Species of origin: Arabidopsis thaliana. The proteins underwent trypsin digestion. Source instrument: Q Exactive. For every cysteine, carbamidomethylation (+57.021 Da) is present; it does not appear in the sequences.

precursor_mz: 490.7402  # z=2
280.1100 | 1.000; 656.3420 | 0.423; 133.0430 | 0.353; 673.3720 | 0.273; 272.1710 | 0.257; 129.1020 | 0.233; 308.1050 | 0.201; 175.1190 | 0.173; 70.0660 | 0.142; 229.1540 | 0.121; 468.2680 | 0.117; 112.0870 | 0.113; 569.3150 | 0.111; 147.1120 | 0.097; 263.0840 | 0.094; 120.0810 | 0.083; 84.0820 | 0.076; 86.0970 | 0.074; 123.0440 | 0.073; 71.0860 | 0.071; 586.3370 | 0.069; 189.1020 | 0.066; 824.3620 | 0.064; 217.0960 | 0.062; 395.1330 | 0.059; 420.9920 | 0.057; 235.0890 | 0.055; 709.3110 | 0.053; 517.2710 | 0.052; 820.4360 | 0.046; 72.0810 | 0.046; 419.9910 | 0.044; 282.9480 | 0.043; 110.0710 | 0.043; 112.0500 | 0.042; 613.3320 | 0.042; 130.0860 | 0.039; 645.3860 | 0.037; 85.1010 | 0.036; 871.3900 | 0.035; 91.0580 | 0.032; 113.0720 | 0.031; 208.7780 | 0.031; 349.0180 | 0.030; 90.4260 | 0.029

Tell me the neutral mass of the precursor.
From (m/z − 1.00728) × 2 we get 979.466 Da.

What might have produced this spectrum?
CFSTGRPR
Match confidence: 99%
Next best: none close

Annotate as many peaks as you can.
175.1190: y1, 272.1710: y2, 586.3370: y5, 673.3720: y6, 820.4360: y7, 308.1050: b2, 395.1330: b3, 709.3110: b6, 468.2680: y4-NH3, 569.3150: y5-NH3, 656.3420: y6-NH3, 133.0430: a1, 280.1100: a2, 70.0660: imm. P, 112.0870: imm. R-NH3, 120.0810: imm. F

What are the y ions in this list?
y1, y2, y5, y6 and y7.

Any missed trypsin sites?
None present.

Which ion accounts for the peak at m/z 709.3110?
m/z 709.3110 is identified as b6, representing the first 6 residues (CFSTGR), charge 1+.

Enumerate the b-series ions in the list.
b2, b3 and b6.